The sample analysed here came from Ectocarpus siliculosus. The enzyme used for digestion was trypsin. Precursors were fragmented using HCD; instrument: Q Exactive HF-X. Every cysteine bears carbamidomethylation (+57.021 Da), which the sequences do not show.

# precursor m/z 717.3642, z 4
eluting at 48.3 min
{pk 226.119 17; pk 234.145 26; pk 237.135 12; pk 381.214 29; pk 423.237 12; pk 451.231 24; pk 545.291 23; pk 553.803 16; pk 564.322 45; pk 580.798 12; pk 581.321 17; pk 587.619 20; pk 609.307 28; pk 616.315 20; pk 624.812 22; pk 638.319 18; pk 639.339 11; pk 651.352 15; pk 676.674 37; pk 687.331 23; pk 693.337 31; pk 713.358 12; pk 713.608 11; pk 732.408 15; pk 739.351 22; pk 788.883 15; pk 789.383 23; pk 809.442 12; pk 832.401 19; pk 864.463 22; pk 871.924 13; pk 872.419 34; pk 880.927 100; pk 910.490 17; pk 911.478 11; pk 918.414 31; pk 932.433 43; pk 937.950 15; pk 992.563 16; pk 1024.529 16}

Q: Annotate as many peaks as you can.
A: 234.145 = y2 +SK | 381.214 = y3 +F | 809.442 = y7 | 910.490 = y8 +T | 1024.529 = y9 +N | 638.319 = y11²⁺ +NH | 739.351 = y13²⁺ +SD | 788.883 = y14²⁺ +V | 832.401 = y15²⁺ +S | 880.927 = y16²⁺ +P | 587.619 = y16³⁺ | 937.950 = y17²⁺ +N | 451.231 = b4 | 226.119 = b4²⁺ | 651.352 = b6 +LS | 864.463 = b8 +VN | 992.563 = b9 +K | 553.803 = b10²⁺ +N | 871.924 = y16-H2O²⁺ | 872.419 = y16-NH3²⁺ | 732.408 = b7-H2O | 545.291 = b10-NH3²⁺ | 423.237 = a4 | 237.135 = VH internal | 789.383 = y14²⁺ 13C

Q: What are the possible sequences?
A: VDVHLSVNKNPSVSDNHNTEVTVFSK, 0.99

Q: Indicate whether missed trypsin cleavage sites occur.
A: The number of missed sites is 1: after K9.

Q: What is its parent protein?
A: Ribosomal protein rpS22, plastidal (rps22, D8LG85), residues 103 to 128.

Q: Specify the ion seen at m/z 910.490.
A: Peak at m/z 910.490, assigned y8: the last 8 residues (TEVTVFSK), charge 1+.

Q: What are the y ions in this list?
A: y2, y3, y7, y8, y9, y11, y13, y14, y15, y16 and y17.